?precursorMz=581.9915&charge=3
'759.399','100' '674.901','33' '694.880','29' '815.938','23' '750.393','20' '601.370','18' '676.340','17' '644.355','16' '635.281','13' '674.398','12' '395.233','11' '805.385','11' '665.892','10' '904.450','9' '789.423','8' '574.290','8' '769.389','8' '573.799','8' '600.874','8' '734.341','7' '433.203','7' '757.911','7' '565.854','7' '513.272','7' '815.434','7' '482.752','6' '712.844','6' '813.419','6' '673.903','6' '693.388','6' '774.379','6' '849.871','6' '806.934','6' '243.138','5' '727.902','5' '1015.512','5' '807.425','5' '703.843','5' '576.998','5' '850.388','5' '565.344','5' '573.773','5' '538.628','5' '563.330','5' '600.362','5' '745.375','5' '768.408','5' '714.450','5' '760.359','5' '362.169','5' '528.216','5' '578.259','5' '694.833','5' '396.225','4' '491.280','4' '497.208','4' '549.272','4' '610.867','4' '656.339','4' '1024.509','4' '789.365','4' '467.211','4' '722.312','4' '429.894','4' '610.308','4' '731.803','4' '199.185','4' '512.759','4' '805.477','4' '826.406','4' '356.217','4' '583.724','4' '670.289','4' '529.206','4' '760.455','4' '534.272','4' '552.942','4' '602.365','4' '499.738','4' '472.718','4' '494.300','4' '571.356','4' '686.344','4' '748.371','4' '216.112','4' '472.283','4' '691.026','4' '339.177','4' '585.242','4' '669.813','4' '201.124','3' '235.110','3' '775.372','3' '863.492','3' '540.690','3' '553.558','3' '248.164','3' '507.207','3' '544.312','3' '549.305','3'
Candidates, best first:
1) LIETYYRPTLVFTK, probability 99%
Mods: none
Molecular formula: C84H130N18O22
Monoisotopic mass: 1742.9607 Da
Intensity explained: 31%
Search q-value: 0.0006
Stretches of unproven order: Y5-R7, P8-L10, T13-K14
Ion assignments: 248.164 = y2, 356.217 = b3, 395.233 = y3, 472.283 = y8-H2O++, 494.300 = y4, 644.355 = y10++, 694.880 = y11++, 750.393 = y12-H2O++, 759.399 = y12++, 805.477 = y7, 806.934 = y13-H2O++, 807.425 = y13-NH3++, 815.938 = y13++

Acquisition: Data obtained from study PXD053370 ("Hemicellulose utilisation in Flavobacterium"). The biological source of the sample is Flavobacterium sp. F52. Experimental condition: material: whole cells; medium: minimal A medium with glucose. For digestion, trypsin was used. Instrument: Orbitrap Fusion.